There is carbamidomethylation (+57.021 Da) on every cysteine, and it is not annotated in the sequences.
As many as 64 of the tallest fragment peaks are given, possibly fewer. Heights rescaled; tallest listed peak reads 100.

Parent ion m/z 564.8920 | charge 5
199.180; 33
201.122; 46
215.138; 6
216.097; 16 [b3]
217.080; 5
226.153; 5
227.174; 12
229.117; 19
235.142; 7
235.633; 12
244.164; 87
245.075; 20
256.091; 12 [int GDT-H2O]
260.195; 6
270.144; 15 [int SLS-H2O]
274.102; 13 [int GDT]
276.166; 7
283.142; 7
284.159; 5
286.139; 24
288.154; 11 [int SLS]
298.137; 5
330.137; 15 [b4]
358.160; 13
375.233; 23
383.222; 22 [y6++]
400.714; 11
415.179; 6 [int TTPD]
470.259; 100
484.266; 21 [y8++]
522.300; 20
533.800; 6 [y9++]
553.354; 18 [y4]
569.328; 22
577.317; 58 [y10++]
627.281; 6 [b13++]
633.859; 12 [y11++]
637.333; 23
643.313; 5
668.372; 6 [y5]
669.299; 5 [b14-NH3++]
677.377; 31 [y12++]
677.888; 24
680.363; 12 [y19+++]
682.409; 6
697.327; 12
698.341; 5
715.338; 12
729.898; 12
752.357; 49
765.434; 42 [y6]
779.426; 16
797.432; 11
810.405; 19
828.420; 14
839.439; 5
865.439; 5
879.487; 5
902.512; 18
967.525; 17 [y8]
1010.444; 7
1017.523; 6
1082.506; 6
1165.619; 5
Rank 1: SGANPAFHEAVGDTISLSVTTPDHLRK, probability 0.90
Modified residues: none
Calculated mass: 2819.4202 Da
Mass error: +1.2 ppm
Bonds covered: 12 of 26
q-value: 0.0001
Source protein: Angiotensin-converting enzyme (TRIADDRAFT_37492, B3RUA8)
Measured neutral mass: 2819.424 Da

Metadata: The sample material stems from Trichoplax sp. H2. Proteins were digested with trypsin. Run on Q Exactive, fragmented with HCD.